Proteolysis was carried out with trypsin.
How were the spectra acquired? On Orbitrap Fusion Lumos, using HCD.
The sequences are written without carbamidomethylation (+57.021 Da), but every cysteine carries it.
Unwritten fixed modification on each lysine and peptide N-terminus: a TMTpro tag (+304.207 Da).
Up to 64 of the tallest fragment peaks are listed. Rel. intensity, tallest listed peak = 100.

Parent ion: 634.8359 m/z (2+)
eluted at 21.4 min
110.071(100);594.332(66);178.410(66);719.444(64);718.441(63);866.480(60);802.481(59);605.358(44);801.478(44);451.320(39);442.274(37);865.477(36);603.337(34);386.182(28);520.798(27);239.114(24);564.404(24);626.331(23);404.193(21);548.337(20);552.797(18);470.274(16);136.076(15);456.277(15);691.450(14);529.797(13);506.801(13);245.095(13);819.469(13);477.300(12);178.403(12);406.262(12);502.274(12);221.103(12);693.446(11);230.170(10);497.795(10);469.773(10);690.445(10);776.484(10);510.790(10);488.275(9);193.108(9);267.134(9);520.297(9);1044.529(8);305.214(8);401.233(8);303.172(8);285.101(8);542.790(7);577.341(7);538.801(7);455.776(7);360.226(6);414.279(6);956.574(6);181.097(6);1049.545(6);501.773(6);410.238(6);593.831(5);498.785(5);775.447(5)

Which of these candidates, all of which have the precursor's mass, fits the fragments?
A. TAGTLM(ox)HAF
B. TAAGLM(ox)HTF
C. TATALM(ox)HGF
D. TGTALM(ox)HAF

TAAGLM(ox)HTF, option B. How many b and y ions does each candidate match? 2 for A, 9 for B, 2 for C and 1 for D.

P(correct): 0.99
Peak annotations: 267.134 is y2; 404.193 is y3; 406.262 is b1; 477.300 is b2; 548.337 is b3; 605.358 is b4; 718.441 is b5; 865.477 is b6; 501.773 is b7^2+; 386.182 is y3-18; 801.478 is b6-64; 690.445 is a5; 110.071 is imm. H; 305.214 is cleaved tag